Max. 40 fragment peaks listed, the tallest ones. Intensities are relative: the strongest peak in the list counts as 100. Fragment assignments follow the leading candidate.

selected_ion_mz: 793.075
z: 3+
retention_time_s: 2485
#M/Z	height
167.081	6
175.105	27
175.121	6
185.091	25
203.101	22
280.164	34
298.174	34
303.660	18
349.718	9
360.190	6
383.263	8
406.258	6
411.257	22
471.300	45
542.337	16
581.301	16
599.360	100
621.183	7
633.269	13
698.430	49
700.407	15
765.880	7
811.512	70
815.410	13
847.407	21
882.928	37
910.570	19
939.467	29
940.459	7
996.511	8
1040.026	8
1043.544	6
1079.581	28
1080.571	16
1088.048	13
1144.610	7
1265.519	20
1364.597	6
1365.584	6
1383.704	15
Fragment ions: {"y6": 599.360, "y8": 811.512, "y7": 698.430, "y4": 471.300, "y16 2+": 882.928, "PSI internal": 298.174, "PSI-H2O internal": 280.164, "y17 2+": 939.467, "a2": 175.105, "b2-H2O": 185.091, "b2": 203.101, "PSII internal": 411.257, "y15 2+": 847.407, "y9": 910.570, "y5": 542.337, "y13": 1383.704, "y20 2+": 1088.048, "y15-CH4SO 2+": 815.410, "y7 2+": 349.718, "y14 2+": 765.880, "y8 2+": 406.258, "y1": 175.121}
Best match: TTPSIIAYM[Oxidation]DDNEVLVGAPAKR
Confidence: very high
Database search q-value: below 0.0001
Measured neutral mass: 2376.203 Da
Order not shown by the fragments: P3-I5, D10-E13, P19-K21

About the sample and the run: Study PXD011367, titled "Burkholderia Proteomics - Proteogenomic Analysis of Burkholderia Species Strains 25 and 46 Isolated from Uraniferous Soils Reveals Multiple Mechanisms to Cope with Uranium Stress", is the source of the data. The specimen is from Burkholderia sp. H5.7(2011). Conditions of this sample: strain: SRS-46; genome: SAMN08567954; material: cells; treatment: untreated (no uranium); dose: 0 µM uranium; time: 1 day; medium: 4 M medium with 0.04% yeast extract. Protein cleavage by trypsin. The measurements were made on Q Exactive.